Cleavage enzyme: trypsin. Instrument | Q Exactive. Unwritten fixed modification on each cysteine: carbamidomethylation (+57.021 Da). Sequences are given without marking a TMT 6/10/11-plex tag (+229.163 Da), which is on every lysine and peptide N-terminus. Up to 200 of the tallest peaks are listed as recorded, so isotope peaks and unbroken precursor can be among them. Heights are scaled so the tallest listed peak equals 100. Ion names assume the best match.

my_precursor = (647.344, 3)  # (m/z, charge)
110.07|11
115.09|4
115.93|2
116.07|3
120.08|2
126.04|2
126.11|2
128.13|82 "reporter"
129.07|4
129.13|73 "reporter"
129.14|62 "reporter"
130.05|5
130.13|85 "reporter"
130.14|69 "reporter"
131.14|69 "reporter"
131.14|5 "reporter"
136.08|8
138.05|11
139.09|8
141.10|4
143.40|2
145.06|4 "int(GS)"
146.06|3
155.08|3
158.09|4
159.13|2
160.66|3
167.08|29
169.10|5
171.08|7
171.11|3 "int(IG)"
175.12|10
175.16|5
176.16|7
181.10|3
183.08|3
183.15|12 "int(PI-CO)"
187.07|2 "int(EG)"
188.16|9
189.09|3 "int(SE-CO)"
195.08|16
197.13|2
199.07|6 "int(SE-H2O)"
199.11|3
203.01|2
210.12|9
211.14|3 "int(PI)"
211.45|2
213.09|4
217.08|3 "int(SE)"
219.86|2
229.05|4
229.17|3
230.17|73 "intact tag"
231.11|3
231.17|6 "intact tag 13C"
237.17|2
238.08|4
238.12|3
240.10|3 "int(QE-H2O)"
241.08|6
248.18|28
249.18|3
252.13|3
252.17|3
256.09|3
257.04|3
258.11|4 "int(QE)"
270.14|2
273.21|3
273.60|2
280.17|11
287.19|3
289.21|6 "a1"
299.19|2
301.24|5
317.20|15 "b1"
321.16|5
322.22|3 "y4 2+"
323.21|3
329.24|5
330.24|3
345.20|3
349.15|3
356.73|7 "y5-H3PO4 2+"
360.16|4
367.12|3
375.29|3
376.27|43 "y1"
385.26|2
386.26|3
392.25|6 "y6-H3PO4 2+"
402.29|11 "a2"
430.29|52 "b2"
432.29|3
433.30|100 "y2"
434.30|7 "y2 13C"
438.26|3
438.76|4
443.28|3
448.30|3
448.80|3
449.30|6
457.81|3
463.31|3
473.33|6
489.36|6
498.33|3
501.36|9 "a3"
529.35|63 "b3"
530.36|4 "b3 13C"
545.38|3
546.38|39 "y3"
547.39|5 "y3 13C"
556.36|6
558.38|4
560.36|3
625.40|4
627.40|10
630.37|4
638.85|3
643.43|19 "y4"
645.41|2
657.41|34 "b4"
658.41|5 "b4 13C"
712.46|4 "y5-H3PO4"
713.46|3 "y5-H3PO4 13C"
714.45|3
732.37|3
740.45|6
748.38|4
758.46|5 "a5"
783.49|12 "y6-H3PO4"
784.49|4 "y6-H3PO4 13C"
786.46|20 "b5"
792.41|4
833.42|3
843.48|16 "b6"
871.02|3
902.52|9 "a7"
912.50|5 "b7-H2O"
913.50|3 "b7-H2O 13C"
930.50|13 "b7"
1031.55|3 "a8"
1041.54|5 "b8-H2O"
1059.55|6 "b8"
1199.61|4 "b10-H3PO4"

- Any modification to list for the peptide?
  Yes, list phosphorylation on S10.

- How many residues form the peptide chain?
  14 residues long.

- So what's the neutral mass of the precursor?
  Applying (m/z − 1.00728) × 3 yields 1939.010 Da.

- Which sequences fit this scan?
  SLVQEGSEAS[+79.9663]PIGK, 99%

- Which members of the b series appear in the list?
  b1, b2, b3, b4, b5, b6, b7 and b8.

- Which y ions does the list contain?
  y1, y2, y3 and y4.

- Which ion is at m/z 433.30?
  That peak, m/z 433.30, is y2: the last 2 residues (GK), charge 1+.

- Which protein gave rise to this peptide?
  Ribosomal biogenesis protein LAS1L (LAS1L, Q9Y4W2), residues 514 to 527.